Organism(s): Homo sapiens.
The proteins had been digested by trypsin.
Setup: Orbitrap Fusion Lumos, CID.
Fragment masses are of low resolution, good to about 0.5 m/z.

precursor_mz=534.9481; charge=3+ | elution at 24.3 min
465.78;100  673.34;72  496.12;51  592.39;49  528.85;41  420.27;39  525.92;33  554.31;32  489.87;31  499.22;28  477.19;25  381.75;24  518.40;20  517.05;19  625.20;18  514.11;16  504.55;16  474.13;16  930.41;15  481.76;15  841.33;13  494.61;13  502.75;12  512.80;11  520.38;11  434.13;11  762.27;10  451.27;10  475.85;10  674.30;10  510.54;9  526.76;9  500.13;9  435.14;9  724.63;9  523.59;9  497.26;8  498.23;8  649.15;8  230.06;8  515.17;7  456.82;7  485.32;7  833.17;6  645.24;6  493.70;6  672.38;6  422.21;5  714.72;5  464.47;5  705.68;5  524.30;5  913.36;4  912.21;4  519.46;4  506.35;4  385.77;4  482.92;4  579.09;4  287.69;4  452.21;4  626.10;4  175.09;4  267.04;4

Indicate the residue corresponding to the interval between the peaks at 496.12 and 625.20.
The spacing of 129.08 matches glutamate (E), whose residue mass is 129.04.

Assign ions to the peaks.
175.09: y1, 381.75: y6 2+, 420.27: b1, 465.78: y8 2+, 477.19: b2, 489.87: b7 2+, 496.12: y4, 497.26: y4 iso1, 528.85: parent-H2O 3+, 554.31: b8 2+, 592.39: y11 2+, 625.20: y5, 626.10: y5 iso1, 673.34: b4, 674.30: b4 iso1, 714.72: b11 2+, 762.27: y6, 841.33: b6, 913.36: y8-NH3, 930.41: y8

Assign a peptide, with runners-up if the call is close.
[+304.2071]-DGPVPAHEPSHR (prob. 0.99)

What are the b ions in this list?
b1, b2, b4, b6, b7, b8 and b11.

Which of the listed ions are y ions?
y1, y4, y5, y6, y8 and y11.

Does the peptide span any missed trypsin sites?
No missed sites.